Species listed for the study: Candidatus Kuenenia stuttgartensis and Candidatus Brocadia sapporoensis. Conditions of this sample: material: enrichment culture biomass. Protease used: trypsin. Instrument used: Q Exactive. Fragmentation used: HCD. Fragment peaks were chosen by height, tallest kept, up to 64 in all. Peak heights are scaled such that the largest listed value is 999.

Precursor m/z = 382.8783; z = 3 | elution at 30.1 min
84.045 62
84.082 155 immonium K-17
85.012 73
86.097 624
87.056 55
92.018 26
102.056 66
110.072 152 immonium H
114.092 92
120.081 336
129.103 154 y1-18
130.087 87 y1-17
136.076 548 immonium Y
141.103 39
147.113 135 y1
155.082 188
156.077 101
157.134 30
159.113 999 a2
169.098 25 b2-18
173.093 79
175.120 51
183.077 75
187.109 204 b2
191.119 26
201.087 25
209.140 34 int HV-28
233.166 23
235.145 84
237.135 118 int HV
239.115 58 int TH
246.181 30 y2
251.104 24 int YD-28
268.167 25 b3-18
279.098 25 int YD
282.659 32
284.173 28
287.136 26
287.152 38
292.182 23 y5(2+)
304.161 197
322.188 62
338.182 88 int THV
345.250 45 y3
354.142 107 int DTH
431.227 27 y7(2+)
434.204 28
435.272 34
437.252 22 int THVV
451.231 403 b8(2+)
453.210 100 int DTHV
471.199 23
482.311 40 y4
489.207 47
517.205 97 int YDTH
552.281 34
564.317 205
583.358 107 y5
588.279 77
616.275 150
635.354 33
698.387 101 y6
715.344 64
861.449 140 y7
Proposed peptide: VSVYDTHVVK (very strong)
Modifications: none
Elemental formula: C52H83N13O16
Theoretical neutral mass: 1145.6081 Da
Precursor error: +4.4 ppm
Intensity explained: 57%
Bond coverage: 8 of 9
Order not shown by the fragments: V1-S2